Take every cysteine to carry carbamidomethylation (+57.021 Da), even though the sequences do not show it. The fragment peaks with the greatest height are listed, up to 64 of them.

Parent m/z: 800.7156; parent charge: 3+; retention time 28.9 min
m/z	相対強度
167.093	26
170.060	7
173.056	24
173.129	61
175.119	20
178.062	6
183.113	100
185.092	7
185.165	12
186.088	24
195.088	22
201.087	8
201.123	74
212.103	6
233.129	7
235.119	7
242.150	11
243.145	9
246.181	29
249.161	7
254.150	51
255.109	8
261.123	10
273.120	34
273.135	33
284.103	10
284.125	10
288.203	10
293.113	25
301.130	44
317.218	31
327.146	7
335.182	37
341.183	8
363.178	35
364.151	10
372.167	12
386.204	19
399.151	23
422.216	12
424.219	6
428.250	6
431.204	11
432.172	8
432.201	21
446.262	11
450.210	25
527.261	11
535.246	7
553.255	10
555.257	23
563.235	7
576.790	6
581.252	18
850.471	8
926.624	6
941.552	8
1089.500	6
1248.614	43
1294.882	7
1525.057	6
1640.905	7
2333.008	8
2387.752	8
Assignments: b2-H2O (183.11) | b2 (201.12) | a2 (173.13) | b3-H2O (254.15) | y12 (1248.61) | int(PAGH) (363.18) | int(SAN) (273.12) | y3 (317.22) | y2 (246.18) | b5-NH3 (555.26) | int(PGED) (399.15) | b4 (386.20) | int(ANW) (372.17) | int(AGL) (242.15) | y4 (446.26) | int(YEA) (364.15) | int(PGE) (284.13) | int(SAN-H2O) (255.11) | int(NWM) (432.17) | y8 (850.47) | y4-H2O (428.25)
Top hit: LSANWMSPAGHPGEDAGLYEAVK
Certainty: 90%
Modified residues: none; Calculated mass: 2399.1216 Da; Intensity explained: 52%; Bonds covered: 7 of 22; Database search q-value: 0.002; From protein: Phosphoribosylformylglycinamidine synthase (purL, A0AAW4AUM6); Protein positions: 737-759; Protein's organism: Vibrio anguillarum; Measured neutral mass: 2399.125 Da

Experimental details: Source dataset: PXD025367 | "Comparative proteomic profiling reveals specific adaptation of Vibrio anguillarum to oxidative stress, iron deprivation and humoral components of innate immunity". The sample is from Vibrio anguillarum. Proteins were digested with trypsin. The fragmentation method was HCD, and the measurements were made on Q Exactive.